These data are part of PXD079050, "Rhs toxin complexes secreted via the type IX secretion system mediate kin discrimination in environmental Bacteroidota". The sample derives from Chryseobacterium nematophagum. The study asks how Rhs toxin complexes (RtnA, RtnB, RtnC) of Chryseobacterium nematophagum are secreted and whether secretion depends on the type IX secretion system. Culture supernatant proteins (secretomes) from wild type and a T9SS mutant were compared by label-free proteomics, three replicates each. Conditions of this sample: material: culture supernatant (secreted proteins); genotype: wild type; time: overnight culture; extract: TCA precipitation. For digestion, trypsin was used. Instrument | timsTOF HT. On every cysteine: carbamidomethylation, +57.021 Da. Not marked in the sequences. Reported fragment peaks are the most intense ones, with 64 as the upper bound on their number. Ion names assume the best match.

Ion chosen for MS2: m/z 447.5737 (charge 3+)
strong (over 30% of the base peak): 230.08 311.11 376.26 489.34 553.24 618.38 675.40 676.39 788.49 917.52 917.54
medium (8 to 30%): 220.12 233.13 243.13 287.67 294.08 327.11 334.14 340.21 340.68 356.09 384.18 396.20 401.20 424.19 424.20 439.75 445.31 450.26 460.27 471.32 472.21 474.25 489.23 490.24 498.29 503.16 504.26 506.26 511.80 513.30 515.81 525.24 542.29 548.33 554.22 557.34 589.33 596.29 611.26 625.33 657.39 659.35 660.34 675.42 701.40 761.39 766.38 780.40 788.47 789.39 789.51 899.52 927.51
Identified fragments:
y3 +TKK	376.26
y4 +I	489.34
y5 +E	618.38
y6 +G	675.40
y7 +I	788.49
y8 +E	917.52
y9^2+ +I	515.81
y10^2+ +M[Oxidation]	589.33
b2 +YM[Oxidation]	311.11
b3 +I	424.19
b4 +E	553.24
y4-H2O	471.32
y6-H2O	657.39
y8-H2O	899.52
y8-H2O^2+	450.26
b6-CH4SO	659.35
a3	396.20
a4	525.24
int(IE)	243.13
int(GEIT)	401.20
Sequences that fit:
1. YM[Oxidation]IEIGEITKK (prob. 99%)
Theoretical neutral mass: 1339.7057 Da; Precursor error: -4.8 ppm; Cleavages seen: 8 of 10; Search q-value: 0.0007; Peptide ends: one end was not made by the enzyme; Order not fixed by the main ion series: T9-K11